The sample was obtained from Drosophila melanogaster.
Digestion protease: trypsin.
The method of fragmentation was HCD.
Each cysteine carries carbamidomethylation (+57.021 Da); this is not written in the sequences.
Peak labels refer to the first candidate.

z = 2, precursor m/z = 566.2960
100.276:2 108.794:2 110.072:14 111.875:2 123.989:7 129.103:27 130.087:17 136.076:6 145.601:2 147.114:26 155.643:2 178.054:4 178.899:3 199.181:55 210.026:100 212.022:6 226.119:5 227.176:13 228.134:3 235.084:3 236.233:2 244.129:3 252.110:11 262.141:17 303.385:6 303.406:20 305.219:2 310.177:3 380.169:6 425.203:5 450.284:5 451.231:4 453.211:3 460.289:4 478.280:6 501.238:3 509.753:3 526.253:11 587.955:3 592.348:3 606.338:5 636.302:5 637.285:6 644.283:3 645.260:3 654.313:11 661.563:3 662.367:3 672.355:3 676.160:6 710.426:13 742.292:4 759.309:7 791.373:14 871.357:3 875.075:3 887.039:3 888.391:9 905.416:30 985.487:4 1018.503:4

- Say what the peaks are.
  y1 +K = 147.114; y2 +D = 262.141; y3 +Y = 425.203; y4 +T = 526.253; y5 +Q = 654.313; y6 +H = 791.373; y7 +N = 905.416; y7++ = 453.211; y8 +I = 1018.503; y8++ = 509.753; b2 +LI = 227.176; b4 +NH = 478.280; b5 +Q = 606.338; b8 +TYD = 985.487; y1-H2O = 129.103; y1-NH3 = 130.087; y2-H2O = 244.129; y5-H2O = 636.302; y5-NH3 = 637.285; y7-NH3 = 888.391; y8-NH3++ = 501.238; a2 = 199.181; a4 = 450.284; int. IN = 228.134; int. NH = 252.110; int. NHQ = 380.169; H immonium = 110.072; Y immonium = 136.076

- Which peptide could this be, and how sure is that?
  LINHQTYDK
Reliability: 0.99
Lower-ranked matches: none close

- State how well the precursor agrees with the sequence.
  Expected m/z 566.2933; deviation +4.8 ppm.

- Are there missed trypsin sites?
  No site was missed.

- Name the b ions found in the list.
  b2, b4, b5 and b8.